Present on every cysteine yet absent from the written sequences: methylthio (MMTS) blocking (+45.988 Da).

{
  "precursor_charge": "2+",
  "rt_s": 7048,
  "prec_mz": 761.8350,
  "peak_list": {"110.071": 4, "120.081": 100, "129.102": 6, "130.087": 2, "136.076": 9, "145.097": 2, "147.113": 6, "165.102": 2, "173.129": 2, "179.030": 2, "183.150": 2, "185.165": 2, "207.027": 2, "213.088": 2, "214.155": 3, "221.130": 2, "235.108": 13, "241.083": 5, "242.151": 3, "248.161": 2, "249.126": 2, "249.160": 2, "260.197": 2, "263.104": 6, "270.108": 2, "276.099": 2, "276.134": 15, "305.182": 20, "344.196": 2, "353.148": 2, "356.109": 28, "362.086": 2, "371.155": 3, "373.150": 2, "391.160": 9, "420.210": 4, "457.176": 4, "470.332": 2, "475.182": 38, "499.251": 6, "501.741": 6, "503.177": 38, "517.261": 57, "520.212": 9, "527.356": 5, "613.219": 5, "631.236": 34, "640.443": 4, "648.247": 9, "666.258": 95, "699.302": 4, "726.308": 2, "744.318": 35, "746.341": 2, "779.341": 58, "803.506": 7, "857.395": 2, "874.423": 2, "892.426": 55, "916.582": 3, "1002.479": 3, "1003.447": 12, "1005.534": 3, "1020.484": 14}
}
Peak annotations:
mz,ion
147.11,y1 +K
248.16,y2 +T
305.18,y3 +G
420.21,y4 +D
517.26,y5 +P
666.26,y6 +C
779.34,y7 +L
892.43,y8 +L
1020.48,y9 +Q
241.08,b2 +(pyro)-QE
356.11,b3 +D
503.18,b4 +F
631.24,b5 +Q
744.32,b6 +L
129.10,y1-H2O
130.09,y1-NH3
499.25,y5-H2O
648.25,y6-H2O
874.42,y8-H2O
1002.48,y9-H2O
501.74,y9-H2O 2+
613.22,b5-H2O
726.31,b6-H2O
213.09,a2
475.18,a4
214.16,internal QL-CO
235.11,internal DF-CO
242.15,internal QL
263.10,internal DF
270.11,internal PDG
276.13,internal FQ
362.09,internal CPD
371.16,internal PDGT
391.16,internal DFQ
120.08,immonium F
Peptide matches:
1. (pyro)-QEDFQLLCPDGTK: 99%
Molecular formula: C65H99N15O23S2; Precursor error: +4.9 ppm; Share of listed intensity explained: 88%; Bond coverage: 11 of 12; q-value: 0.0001; Observed mass: 1521.655 Da; Order not fixed by the main ion series: Q1-E2

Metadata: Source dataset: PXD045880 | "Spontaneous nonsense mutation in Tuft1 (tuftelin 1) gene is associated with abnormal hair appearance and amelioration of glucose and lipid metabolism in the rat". Source species: Rattus norvegicus. Liver powder solubilised in 1% SDS, reduced with TCEP, alkylated with MMTS, SP4 cleanup, Lys-C/trypsin digestion, C18 desalting; 50 cm C18 nanoLC, 120 min gradient, Orbitrap Exploris 480 DDA with FAIMS (-40/-60 V). Sample conditions: strain: BXH6 recombinant inbred; material: liver; genotype: Tuft1 nonsense mutant. Protein digestion was performed with trypsin. Spectra from Orbitrap Exploris 480, fragmentation method HCD.